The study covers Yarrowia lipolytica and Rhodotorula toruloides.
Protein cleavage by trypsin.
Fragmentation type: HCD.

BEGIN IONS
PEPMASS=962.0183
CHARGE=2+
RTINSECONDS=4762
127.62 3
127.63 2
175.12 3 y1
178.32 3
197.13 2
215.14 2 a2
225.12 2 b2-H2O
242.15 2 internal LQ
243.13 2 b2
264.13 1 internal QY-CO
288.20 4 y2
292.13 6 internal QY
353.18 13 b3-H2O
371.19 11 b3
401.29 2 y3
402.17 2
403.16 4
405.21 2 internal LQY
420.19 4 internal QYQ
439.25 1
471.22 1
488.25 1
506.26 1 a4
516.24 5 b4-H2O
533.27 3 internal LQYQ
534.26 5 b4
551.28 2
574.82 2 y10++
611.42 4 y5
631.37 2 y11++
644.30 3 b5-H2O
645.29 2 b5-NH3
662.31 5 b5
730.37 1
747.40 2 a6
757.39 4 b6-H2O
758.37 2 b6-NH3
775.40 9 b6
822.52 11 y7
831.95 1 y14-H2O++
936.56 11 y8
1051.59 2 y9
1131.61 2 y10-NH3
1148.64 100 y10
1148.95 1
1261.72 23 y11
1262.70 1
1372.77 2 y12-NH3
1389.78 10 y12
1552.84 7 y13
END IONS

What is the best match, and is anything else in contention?
ELQYQLPDNPNPLLLR (99%)

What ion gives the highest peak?
The peak at m/z 1148.64 is y10: the last 10 residues (PDNPNPLLLR), charge 1+.

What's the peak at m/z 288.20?
It is y2 at m/z 288.20: the last 2 residues (LR), charge 1+.